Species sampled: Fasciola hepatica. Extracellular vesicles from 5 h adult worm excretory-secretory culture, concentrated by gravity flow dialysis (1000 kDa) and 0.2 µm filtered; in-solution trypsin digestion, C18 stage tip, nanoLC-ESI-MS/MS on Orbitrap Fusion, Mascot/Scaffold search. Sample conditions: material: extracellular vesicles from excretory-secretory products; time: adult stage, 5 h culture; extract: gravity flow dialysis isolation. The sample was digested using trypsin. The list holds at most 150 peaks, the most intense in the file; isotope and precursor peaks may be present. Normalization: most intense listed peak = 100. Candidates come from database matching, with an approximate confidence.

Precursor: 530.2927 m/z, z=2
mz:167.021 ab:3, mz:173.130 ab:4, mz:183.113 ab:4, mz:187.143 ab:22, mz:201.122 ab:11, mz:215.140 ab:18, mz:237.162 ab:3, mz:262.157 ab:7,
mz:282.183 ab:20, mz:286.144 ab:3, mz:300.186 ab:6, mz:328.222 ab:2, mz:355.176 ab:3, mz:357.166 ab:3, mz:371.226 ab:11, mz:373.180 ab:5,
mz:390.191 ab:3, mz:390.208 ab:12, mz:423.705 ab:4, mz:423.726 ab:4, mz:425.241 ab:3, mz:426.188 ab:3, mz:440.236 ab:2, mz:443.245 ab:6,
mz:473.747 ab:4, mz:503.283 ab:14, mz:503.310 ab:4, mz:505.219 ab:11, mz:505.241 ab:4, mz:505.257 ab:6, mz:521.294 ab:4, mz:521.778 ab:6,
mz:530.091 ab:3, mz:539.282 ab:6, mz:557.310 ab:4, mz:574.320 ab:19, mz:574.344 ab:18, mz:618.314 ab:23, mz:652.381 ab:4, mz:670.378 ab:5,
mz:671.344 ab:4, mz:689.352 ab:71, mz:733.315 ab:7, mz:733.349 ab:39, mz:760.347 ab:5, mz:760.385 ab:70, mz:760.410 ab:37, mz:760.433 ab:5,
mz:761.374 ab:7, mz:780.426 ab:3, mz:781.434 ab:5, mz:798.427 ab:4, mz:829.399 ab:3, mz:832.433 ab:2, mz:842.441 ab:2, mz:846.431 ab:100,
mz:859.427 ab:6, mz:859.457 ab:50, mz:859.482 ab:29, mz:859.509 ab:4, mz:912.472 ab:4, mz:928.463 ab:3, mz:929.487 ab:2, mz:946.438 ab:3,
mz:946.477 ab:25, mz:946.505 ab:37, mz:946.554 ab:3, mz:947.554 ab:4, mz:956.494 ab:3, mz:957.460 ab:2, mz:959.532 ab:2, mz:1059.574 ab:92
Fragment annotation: 173.13 a2, 183.11 b2-18, 201.12 b2, 282.18 b3-18, 300.19 b3, 371.23 b4, 373.18 y3-17, 390.21 y3, 473.75 y9^2, 503.28 y4, 521.29 p-18^2, 521.78 p-17^2, 539.28 b6-18, 557.31 y5-17, 574.32 y5, 670.38 b7, 671.34 y6-18, 689.35 y6, 760.39 y7, 780.43 b8-18, 798.43 b8, 842.44 y8-17, 859.46 y8, 928.46 y9-18, 946.51 y9, 1059.57 p
Best match: ISVADALQSR, probability 99%
Mods: none
Chemical formula: C44H78N14O16
Matched intensity: 51%
Bonds covered: 8 of 9
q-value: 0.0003
Source protein: cAMP-dependent protein kinase type II regulatory subunit (D915_001055, A0A4E0RMW0)
Protein positions: 229-238
Species: Fasciola hepatica
Neutral mass: 1058.571 Da
Stretches of unproven order: S9-R10